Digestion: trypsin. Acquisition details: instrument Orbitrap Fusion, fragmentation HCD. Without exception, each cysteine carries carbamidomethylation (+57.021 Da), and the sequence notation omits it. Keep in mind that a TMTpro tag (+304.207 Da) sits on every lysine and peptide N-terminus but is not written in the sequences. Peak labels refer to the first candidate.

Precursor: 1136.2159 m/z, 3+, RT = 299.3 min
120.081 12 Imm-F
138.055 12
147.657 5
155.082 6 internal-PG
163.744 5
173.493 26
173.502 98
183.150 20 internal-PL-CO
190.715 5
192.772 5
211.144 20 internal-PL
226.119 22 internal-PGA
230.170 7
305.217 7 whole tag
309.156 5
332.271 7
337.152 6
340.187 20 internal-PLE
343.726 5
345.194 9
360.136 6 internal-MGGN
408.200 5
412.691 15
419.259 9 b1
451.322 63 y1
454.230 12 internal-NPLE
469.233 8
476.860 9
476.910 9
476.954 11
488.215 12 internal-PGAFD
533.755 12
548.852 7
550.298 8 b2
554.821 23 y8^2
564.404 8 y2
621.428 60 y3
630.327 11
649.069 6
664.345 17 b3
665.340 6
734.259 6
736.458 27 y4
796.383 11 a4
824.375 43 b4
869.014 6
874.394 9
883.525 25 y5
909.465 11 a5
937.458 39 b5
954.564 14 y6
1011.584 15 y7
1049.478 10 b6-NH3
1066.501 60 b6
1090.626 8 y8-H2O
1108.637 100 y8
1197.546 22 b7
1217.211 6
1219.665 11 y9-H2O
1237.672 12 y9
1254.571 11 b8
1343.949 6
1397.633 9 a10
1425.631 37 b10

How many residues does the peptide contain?
The peptide has 26 residues.

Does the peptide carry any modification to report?
No, none.

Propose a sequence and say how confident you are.
NMNCIEMGGNPLENSGFEPGAFDGLK (0.99)